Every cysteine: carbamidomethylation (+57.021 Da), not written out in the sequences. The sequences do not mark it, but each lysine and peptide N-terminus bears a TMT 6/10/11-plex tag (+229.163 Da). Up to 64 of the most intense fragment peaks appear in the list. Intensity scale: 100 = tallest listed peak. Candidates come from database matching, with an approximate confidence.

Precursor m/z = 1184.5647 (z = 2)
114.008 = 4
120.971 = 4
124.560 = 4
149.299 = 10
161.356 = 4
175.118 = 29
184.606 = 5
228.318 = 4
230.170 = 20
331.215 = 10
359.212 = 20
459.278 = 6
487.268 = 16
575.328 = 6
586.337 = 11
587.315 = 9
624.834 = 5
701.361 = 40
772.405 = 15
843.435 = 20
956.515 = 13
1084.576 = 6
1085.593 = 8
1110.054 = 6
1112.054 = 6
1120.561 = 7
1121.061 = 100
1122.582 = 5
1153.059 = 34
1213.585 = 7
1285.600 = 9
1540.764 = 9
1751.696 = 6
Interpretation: EQVDAALGAEEM[Oxidation]VEM[Oxidation]LTDR - very strong
Chemical formula: C94[13C]4H163N24[15N]O38S2 | Precursor error: +0.5 ppm | Intensity explained: 47% | Backbone bonds with an ion: 9 of 18 | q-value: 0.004 | Precursor neutral mass: 2367.115 Da | Stretches of unproven order: G8-A9, E10-D18
Fragment ions:
* 175.118 = y1 +R
* 359.212 = b1 +E
* 487.268 = b2 +Q
* 586.337 = b3 +V
* 701.361 = b4 +D
* 772.405 = b5 +A
* 843.435 = b6 +A
* 956.515 = b7 +L
* 1084.576 = b9 +GA
* 587.315 = y5-CH4SO
* 331.215 = a1
* 459.278 = a2
* 230.170 = cleaved tag

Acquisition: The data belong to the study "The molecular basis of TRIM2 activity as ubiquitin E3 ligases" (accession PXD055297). Species in the dataset: Homo sapiens and Mus musculus. The digest was prepared with trypsin. The experiment used HCD for fragmentation.